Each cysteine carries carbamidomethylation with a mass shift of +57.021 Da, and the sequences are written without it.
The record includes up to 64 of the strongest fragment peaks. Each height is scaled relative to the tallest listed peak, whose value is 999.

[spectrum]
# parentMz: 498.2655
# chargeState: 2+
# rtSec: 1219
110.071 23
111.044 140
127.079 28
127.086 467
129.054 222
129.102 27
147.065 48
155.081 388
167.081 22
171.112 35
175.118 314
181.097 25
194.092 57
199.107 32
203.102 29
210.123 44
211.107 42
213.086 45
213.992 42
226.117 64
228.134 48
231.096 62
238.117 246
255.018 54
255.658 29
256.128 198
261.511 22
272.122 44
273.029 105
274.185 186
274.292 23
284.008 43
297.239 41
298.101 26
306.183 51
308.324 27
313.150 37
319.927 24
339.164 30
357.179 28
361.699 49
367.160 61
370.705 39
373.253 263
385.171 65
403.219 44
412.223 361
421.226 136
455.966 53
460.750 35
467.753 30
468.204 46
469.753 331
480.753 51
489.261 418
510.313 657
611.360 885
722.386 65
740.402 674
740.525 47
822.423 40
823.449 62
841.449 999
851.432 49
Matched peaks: 175.118 y1+ +R | 274.185 y2+ +V | 373.253 y3+ +V | 510.313 y4+ +H | 255.658 y4++ | 611.360 y5+ +T | 306.183 y5++ | 740.402 y6+ +E | 370.705 y6++ | 841.449 y7+ +T | 421.226 y7++ | 469.753 y8++ +P | 155.081 b2+ +GP | 256.128 b3+ +T | 385.171 b4+ +E | 722.386 y6-H2O+ | 361.699 y6-H2O++ | 412.223 y7-H2O++ | 460.750 y8-H2O++ | 238.117 b3-H2O+ | 367.160 b4-H2O+ | 468.204 b5-H2O+ | 127.086 a2+ | 228.134 a3+ | 489.261 prec-H2O++ | 171.112 internal PT-CO | 181.097 internal PT-H2O | 199.107 internal PT | 203.102 internal TE-CO | 213.086 internal TE-H2O | 231.096 internal TE | 110.071 imm. H
Best hit: GPTETHVVR (very high)
Formula: C42H70N14O14
Monoisotopic mass: 994.5196 Da
Mass error: -3.2 ppm
Share of listed intensity explained: 82%
Backbone bonds with an ion: 8 of 8
Precursor neutral mass: 994.516 Da

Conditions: Material from Homo sapiens was analysed. Which fragmentation method? HCD.